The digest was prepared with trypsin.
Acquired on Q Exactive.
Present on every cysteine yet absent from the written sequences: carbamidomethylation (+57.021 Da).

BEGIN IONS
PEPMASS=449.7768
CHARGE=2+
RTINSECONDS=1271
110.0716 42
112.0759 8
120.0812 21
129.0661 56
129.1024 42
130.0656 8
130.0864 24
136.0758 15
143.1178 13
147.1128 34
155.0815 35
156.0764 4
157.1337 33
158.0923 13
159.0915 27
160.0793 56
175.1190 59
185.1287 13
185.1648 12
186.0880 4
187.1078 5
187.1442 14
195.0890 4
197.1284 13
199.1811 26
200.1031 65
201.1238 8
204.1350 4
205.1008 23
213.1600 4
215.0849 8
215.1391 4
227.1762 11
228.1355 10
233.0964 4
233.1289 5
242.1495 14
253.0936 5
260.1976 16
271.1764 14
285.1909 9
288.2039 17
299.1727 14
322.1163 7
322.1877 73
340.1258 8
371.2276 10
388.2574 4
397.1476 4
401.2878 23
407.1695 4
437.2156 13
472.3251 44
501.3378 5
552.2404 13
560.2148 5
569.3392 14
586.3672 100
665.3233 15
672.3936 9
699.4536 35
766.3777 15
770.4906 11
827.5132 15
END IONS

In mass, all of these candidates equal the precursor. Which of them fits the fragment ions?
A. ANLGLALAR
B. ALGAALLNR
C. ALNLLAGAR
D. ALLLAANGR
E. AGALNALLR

Answer: E, AGALNALLR. Counting the matched b and y ions gives 4 for A, 5 for B, 4 for C, 3 for D and 10 for E.

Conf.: very strong
Ions assigned: 129.07 [b2] | 158.09 [y1-NH3] | 175.12 [y1] | 200.10 [b3] | 242.15 [int GAL] | 271.18 [y2-NH3] | 288.20 [y2] | 299.17 [int ALN] | 401.29 [y3] | 472.33 [y4] | 569.34 [y5-NH3] | 586.37 [y5] | 699.45 [y6] | 770.49 [y7] | 827.51 [y8]